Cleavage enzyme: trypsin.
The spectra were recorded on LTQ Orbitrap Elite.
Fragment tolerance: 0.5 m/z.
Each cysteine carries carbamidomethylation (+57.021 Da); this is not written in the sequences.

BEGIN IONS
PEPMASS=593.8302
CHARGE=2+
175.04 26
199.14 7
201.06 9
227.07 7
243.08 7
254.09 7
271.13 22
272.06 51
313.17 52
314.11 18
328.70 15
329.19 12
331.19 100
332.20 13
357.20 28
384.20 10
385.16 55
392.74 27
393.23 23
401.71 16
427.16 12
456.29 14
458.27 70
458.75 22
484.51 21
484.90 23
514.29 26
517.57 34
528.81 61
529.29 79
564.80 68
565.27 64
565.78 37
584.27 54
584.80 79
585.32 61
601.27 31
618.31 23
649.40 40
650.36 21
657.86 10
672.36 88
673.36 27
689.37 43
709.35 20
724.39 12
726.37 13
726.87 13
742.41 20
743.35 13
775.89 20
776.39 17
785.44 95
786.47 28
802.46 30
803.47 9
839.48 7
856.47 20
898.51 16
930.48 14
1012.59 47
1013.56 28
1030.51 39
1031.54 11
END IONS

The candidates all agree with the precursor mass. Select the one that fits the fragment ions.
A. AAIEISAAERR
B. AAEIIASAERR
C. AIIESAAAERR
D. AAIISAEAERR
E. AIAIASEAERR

Answer: B
Tally of matched b and y ions: 9 for A, 11 for B, 8 for C, 5 for D and 4 for E.

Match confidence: very high
What each peak is:
175.04  y1
254.09  b3-H2O
272.06  b3
313.17  y2-H2O
331.19  y2
357.20  a4
385.16  b4
401.71  y7^2+
458.27  y8^2+
514.29  y4-NH3
584.80  prec-H2O^2+
618.31  y5
689.37  y6
709.35  b8-H2O
802.46  y7
803.47  y7 isotope
839.48  b9-NH3
856.47  b9
898.51  y8-NH3
1012.59  b10
1013.56  b10 isotope